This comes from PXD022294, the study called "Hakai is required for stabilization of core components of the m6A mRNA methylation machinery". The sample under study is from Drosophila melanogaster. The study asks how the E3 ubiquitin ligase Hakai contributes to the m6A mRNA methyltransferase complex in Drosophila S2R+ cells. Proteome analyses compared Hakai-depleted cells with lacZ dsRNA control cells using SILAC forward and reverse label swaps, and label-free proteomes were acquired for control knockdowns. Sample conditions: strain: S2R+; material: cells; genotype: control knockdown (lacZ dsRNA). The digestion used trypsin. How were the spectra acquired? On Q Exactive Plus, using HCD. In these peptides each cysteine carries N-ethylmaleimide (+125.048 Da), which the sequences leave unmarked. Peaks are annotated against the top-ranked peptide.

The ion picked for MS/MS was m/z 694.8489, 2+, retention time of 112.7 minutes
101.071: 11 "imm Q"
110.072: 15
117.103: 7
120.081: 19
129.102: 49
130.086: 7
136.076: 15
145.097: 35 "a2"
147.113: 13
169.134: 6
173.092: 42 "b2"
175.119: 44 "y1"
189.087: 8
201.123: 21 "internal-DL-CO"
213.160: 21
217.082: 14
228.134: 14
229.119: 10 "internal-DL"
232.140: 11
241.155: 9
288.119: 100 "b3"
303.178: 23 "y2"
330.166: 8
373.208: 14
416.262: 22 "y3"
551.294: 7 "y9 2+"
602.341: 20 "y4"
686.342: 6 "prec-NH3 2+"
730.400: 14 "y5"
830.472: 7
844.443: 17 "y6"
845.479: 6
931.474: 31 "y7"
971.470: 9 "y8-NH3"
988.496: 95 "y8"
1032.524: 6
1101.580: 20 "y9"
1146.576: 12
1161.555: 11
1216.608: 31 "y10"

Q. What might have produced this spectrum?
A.
1. TADLGSNQWLQR, confident, 99%

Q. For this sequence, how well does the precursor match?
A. m/z (calc) = 694.8495; error = -0.8 ppm.

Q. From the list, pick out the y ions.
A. y1, y2, y3, y4, y5, y6, y7, y8, y9 and y10.